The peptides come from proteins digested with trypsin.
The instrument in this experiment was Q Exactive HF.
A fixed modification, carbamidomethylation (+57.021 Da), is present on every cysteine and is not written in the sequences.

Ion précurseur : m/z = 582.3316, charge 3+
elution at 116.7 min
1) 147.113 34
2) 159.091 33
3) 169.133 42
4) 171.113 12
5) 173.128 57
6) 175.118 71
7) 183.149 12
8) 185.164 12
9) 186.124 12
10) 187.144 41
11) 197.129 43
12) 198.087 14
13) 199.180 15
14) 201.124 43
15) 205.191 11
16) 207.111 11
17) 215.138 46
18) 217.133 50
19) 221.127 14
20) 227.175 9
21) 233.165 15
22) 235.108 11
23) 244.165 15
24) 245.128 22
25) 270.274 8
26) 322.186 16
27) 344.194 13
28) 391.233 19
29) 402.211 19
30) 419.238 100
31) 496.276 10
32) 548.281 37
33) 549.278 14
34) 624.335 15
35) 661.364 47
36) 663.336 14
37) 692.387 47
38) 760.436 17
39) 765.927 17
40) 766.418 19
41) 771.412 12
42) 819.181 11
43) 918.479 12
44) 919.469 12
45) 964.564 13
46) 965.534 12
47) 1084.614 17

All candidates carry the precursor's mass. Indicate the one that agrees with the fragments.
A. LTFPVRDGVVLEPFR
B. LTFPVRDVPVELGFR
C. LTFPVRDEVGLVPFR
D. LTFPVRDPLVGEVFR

Answer A: LTFPVRDGVVLEPFR.

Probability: 0.99
Fragment annotation: y3 419.24 | y1 175.12 | int. FP-CO 217.13 | y12(2+) 692.39 | y5 661.36 | b2 215.14 | b2-H2O 197.13 | a2 187.14 | y4 548.28 | int. FP 245.13 | y3-NH3 402.21 | b10 1084.61 | y13(2+) 765.93 | y6 760.44 | y2 322.19 | b3-H2O 344.19